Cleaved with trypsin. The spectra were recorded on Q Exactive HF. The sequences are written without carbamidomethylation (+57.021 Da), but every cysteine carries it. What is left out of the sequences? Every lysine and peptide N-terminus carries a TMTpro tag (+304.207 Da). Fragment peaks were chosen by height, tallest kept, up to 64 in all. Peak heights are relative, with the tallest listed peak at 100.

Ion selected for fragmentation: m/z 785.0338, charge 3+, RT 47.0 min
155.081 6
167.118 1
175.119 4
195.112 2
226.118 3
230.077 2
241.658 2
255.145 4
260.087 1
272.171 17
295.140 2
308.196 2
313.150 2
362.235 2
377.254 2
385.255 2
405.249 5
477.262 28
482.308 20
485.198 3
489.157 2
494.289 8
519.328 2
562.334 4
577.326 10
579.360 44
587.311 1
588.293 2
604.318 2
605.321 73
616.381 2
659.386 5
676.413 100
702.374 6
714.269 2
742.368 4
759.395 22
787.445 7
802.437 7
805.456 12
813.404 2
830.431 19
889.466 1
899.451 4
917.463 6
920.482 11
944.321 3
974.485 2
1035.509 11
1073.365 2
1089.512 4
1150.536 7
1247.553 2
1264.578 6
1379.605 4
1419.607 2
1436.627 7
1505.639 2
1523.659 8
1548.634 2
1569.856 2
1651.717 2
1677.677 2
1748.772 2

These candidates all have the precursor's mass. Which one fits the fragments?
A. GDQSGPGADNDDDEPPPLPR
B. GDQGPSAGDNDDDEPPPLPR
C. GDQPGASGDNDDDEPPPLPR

Best fit: C
Number of matched b and y ions: 21 for A, 24 for B and 28 for C.

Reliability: 0.99
Ions assigned: y(6)+ 676.413, b(3)+ 605.321, y(5)+ 579.360, b(2)+ 477.262, b(5)+ 759.395, y(4)+ 482.308, b(6)+ 830.431, y(2)+ 272.171, y(7)+ 805.456, y(9)+ 1035.509, y(8)+ 920.482, a(3)+ 577.326, y(14)+ 1523.659, a(6)+ 802.437, y(10)+ 1150.536, y(7)-H2O+ 787.445, y(13)+ 1436.627, int(PG) 155.081, y(11)+ 1264.578, b(7)+ 917.463, b(4)+ 702.374, int(PPPL) 405.249, y(6)-NH3+ 659.386, y(2)-NH3+ 255.145, b(9)+ 1089.512, y(5)-NH3+ 562.334, b(7)-H2O+ 899.451, y(12)+ 1379.605, b(5)-NH3+ 742.368, y(1)+ 175.119, int(PGASGD) 485.198, int(QP) 226.118, int(DN) 230.077, b(14)+ 1677.677, b(1)+ 362.235, y(14)-H2O+ 1505.639, y(3)+ 385.255, b(3)-NH3+ 588.293, y(13)-NH3+ 1419.607, int(PP) 195.112, int(PPL) 308.196, b(8)+ 974.485, b(13)+ 1548.634, int(PGAS) 313.150, b(6)-NH3+ 813.404, y(4)++ 241.658, y(16)+ 1651.717, y(17)+ 1748.772, y(11)-NH3+ 1247.553, int(SGD) 260.087, int(PP-CO) 167.118, a(7)+ 889.466, b(3)-H2O+ 587.311